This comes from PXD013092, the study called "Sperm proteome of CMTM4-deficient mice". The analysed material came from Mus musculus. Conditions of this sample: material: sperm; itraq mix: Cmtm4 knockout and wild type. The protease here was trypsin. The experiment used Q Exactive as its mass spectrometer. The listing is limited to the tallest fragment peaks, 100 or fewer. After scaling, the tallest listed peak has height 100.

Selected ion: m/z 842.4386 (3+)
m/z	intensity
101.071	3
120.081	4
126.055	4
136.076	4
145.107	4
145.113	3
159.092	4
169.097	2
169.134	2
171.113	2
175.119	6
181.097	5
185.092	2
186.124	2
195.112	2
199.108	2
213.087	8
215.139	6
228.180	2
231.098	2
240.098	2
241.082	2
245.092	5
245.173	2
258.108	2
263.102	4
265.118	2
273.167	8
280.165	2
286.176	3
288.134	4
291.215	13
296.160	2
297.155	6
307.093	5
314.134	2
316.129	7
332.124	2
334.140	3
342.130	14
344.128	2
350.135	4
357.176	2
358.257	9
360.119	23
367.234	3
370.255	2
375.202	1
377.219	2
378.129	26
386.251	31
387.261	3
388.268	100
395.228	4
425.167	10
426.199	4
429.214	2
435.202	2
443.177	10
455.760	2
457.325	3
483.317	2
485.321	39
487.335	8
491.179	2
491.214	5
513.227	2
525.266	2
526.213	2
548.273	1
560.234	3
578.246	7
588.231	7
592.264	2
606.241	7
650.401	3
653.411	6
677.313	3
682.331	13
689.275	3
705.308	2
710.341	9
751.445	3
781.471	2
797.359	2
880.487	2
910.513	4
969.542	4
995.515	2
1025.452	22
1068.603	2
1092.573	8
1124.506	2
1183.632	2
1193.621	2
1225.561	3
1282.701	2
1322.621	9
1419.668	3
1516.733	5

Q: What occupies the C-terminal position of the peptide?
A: Arginine, R.

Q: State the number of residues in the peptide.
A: 22 residues.

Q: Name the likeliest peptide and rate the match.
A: (+144.10)-GAIVPAQEVPPPTVPMDYSWAR
Conf.: 99%

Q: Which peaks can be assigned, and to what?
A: 175.119 (y1 +R); 682.331 (y5); 797.359 (y6 +D); 1025.452 (y8 +PM); 513.227 (y8²⁺); 1225.561 (y10 +TV); 1322.621 (y11 +P); 1419.668 (y12 +P); 710.341 (y12²⁺); 1516.733 (y13 +P); 273.167 (b2 +(+144.10)-GA); 386.251 (b3 +I); 485.321 (b4 +V); 653.411 (b6 +PA); 781.471 (b7 +Q); 910.513 (b8 +E); 245.173 (a2); 358.257 (a3); 457.325 (a4); 296.160 (internal PPT); 297.155 (internal PAQ); 344.128 (internal PMD); 357.176 (internal QEV); 395.228 (internal PPTV); 426.199 (internal PAQE); 429.214 (internal TVPM); 525.266 (internal PAQEV); 101.071 (imm Q); 136.076 (imm Y); 159.092 (imm W)

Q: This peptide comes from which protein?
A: ATP-citrate synthase (Acly, Q91V92), residues 798 to 819.